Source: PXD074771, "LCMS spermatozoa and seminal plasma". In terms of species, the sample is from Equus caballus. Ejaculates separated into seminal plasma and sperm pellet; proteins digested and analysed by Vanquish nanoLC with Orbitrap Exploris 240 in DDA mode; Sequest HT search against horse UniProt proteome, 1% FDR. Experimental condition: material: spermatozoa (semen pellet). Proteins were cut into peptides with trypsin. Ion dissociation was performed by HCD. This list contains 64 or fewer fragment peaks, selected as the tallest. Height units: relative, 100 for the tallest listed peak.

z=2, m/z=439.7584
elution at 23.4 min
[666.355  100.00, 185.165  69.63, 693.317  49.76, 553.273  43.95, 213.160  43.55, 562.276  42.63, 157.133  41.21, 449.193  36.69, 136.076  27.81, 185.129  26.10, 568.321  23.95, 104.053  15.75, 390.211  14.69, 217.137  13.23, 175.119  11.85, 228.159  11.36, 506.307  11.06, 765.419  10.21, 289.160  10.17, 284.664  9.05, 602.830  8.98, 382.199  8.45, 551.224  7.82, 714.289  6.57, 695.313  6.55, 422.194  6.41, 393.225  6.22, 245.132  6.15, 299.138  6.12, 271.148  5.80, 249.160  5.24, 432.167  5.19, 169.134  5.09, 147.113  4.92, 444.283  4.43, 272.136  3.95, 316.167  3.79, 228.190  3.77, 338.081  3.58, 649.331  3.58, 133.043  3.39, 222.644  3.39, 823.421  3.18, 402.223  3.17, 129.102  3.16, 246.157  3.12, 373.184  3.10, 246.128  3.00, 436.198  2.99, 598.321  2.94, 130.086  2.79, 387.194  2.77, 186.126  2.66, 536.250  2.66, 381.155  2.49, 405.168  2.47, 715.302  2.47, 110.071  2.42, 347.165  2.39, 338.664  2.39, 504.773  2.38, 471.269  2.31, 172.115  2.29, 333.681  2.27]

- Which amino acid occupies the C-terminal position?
  Arginine [R].

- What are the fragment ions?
  175.12 (y1), 289.16 (y2), 390.21 (y3), 553.27 (y4), 666.36 (y5), 333.68 (y5^2+), 765.42 (y6), 213.16 (b2), 272.14 (y2-17), 373.18 (y3-17), 536.25 (y4-17), 649.33 (y5-17), 185.17 (a2), 136.08 (imm(Y))

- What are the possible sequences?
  {"LVIYTNR": "firm, 99%"}
Likely interfering peptide: ALMLC(cam)GGR, 2+, precursor 439.22. Ions: 185.13 (b2), 316.17 (b3), 449.19 (y4), 562.28 (y5), 693.32 (y6)